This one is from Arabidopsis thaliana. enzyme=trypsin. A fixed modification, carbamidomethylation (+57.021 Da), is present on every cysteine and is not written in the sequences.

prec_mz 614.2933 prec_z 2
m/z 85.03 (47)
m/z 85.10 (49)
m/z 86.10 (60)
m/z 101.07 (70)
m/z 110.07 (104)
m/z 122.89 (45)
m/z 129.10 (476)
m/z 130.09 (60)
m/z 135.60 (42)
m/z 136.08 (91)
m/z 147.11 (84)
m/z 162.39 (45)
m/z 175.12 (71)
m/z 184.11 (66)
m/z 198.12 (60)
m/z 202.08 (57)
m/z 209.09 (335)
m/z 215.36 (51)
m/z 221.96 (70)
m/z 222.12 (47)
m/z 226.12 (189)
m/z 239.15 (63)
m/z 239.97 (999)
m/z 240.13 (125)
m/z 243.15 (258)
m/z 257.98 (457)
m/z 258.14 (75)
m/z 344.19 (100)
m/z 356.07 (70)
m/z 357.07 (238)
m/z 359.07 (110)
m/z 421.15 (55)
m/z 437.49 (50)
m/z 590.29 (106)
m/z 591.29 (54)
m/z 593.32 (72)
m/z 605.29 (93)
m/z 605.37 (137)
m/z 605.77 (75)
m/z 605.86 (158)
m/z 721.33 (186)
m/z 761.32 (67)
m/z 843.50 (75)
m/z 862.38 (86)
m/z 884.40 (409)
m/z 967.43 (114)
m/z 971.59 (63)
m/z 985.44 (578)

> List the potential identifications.
NKTYMSEAQR
Match probability: 0.99

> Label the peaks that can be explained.
y(1) 175.12; y(5) 590.29; y(6) 721.33; y(7) 884.40; y(8) 985.44; b(2) 243.15; b(3) 344.19; y(8)-18 967.43; b(2)-17 226.12; prec-18^2+ 605.29; prec-17^2+ 605.77; immonium Q 101.07; immonium Y 136.08

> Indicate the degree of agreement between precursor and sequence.
We calculate m/z 614.2930, so the error is +0.6 ppm.

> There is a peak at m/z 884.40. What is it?
The peak at m/z 884.40 is the ion y(7), which here means the last 7 residues (YMSEAQR), charge 1+.

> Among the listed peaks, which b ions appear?
b2 and b3.